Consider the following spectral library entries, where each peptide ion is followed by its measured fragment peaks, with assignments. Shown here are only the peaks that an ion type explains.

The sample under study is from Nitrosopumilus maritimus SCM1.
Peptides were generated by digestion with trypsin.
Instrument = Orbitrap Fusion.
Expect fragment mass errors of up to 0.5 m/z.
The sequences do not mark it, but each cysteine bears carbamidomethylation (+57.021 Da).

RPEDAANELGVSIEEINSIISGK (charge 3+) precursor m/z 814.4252
187.08=33 y2-NH3+
204.21=24 y2+
291.18=54 y3+
404.29=49 y4+
442.24=36 b8++
498.74=24 b9++
499.32=25 y5-H2O+
527.29=51 b10++
611.35=40 b12-H2O++
718.44=43 y7+
808.50=27 parent-H2O+++
831.49=44 y8+
883.46=100 b8+
960.61=49 y9+
996.49=46 b9+
1053.52=98 b10+
1054.51=28 b10+ M+1
1089.64=86 y10+
1090.61=45 y10+ M+1
1152.56=55 b11+
1153.61=31 b11+ M+1
1221.64=37 b12-H2O+
1289.72=61 y12+
1290.72=41 y12+ M+1
1445.86=28 y14+
How sure: very high, 99%